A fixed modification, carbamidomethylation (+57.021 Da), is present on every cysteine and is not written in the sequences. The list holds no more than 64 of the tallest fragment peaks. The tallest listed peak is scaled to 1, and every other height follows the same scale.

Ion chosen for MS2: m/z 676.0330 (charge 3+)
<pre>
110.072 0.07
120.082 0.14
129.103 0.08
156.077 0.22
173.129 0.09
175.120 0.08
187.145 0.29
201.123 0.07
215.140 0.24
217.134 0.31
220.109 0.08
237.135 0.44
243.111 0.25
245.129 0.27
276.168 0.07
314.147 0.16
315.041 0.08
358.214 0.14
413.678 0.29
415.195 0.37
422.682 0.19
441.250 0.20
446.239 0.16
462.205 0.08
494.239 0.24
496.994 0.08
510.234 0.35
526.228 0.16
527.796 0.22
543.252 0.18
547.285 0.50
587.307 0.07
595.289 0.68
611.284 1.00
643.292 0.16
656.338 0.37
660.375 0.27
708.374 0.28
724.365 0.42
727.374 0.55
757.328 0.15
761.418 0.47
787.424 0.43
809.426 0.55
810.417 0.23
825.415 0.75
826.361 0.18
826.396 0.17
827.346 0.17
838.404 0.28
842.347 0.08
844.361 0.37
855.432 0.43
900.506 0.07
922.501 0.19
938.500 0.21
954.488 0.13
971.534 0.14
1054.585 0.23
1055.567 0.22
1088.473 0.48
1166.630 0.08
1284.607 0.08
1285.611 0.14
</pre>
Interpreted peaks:
y1: 156.077
y2: 243.111
y3: 314.147
y4: 415.195
y5: 543.252
y6: 656.338
y7: 727.374
y8: 855.432
y9: 954.488
y10: 1055.567
b2: 201.123
b5: 587.307
b7: 787.424
b8: 900.506
b9: 971.534
y5-NH3: 526.228
y8-NH3: 838.404
b10-H2O: 1054.585
b10-H2O++: 527.796
a2: 173.129
immonium H: 110.072
Best candidate: LSKEETVLATVQALQTASH
Confidence: confident
Could also be: none found
Elemental formula: C87H148N24O31
Theoretical neutral mass: 2025.0742 Da
Precursor error: +1.4 ppm
Explained intensity: 29%
Cleavages seen: 14 of 18
Organism: Homo sapiens
Observed mass: 2025.077 Da
Stretches of unproven order: L1-S2, K3-E5, T6-V7
Likely also present: VHYENNSPFLTITSM[+15.9949]TR/3 at m/z 676.00, with y1 175.120, b2 237.135, y2 276.168, y4 510.234, y5 611.284, y6 724.365, b6 757.328, y7 825.415, b7 844.361, y8 938.500

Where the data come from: The sample was prepared from Homo sapiens. Fragmentation method: HCD.